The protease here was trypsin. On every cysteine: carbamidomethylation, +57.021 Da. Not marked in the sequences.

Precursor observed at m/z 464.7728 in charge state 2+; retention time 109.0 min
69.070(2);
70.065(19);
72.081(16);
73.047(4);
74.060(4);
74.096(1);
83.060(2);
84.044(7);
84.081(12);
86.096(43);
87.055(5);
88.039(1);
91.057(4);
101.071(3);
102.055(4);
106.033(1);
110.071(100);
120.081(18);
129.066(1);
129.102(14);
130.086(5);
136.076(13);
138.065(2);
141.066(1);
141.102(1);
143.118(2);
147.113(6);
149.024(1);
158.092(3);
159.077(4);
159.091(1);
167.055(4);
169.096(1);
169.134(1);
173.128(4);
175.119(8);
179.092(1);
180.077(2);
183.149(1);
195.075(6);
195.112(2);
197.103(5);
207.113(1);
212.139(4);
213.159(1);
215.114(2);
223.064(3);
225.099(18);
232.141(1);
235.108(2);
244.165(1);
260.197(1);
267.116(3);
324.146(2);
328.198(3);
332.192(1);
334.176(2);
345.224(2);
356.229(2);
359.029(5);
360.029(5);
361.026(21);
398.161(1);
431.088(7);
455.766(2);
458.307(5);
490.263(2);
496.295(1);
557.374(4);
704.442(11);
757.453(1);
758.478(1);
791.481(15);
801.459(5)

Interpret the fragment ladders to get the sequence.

The uncharged mass of the precursor at m/z 464.7728 (2+) is 927.531 Da.

y fragments, read from the C-terminus, starting with one water and one proton (19.018):
y1 175.119: +156.101 = R
y2 232.141: +57.022 = G
y3 345.224: +113.083 = L/I
y4 458.307: +113.083 = L/I
y5 557.374: +99.067 = V
y6 704.442: +147.068 = F
y7 791.481: +87.039 = S
From the final y ion to the full peptide (MH+): 137.06 = H

Assigned peptide HSFVILGR, theoretical mass 927.529 Da. Telling L from I takes more than these masses.

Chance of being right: 99%
What each peak is: 175.12 y1, 232.14 y2, 345.22 y3, 458.31 y4, 557.37 y5, 704.44 y6, 791.48 y7, 225.10 b2, 158.09 y1-NH3, 215.11 y2-NH3, 328.20 y3-NH3, 197.10 a2, 455.77 precursor-H2O^2+, 207.11 internal-SF-CO, 213.16 internal-VI, 235.11 internal-SF, 334.18 internal-SFV, 72.08 Imm-V, 86.10 Imm-L/I, 110.07 Imm-H, 120.08 Imm-F